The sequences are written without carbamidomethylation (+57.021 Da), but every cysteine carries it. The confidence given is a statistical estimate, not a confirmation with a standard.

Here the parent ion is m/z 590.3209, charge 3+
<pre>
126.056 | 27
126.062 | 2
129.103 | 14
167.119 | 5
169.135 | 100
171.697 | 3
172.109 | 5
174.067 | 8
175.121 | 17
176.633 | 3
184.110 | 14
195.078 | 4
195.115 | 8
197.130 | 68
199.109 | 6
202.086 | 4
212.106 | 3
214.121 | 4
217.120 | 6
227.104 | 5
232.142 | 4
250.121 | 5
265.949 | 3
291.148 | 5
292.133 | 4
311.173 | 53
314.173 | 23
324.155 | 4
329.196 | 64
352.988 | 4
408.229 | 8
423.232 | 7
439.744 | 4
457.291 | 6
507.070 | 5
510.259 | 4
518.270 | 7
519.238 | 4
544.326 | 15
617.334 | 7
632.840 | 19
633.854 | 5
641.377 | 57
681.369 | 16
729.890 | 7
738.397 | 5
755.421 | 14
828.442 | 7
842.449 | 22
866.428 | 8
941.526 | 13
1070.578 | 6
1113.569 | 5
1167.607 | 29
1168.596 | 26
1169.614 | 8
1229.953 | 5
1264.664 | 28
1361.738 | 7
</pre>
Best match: PVNPPPPEVSNPSKPGR, very high, 99%
Modified residues: none | Chemical formula: C78H125N23O24 | Calculated monoisotopic mass: 1767.9268 Da | Precursor error: +8.0 ppm | Taxon: Homo sapiens
Ions assigned:
| m/z | ion |
|---|---|
| 167.119 | int. PP-CO |
| 169.135 | a2 |
| 175.121 | y1 |
| 184.110 | int. NP-CO |
| 195.115 | int. PP |
| 197.130 | b2 |
| 199.109 | int. PE-CO |
| 212.106 | int. NP |
| 214.121 | int. VN |
| 227.104 | int. PE |
| 232.142 | y2 |
| 311.173 | b3 |
| 324.155 | int. PPE |
| 329.196 | y3 |
| 408.229 | b4 |
| 457.291 | y4 |
| 510.259 | int. PPEVS |
| 544.326 | y5 |
| 617.334 | int. PPPPEV |
| 632.840 | y12++ |
| 641.377 | y6 |
| 681.369 | y13++ |
| 729.890 | y14++ |
| 738.397 | y7-NH3 |
| 755.421 | y7 |
| 828.442 | b8 |
| 842.449 | y8 |
| 941.526 | y9 |
| 1070.578 | y10 |
| 1167.607 | y11 |
| 1264.664 | y12 |
| 1361.738 | y13 |

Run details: The analysed material came from Homo sapiens. For these spectra the fragmentation method was HCD.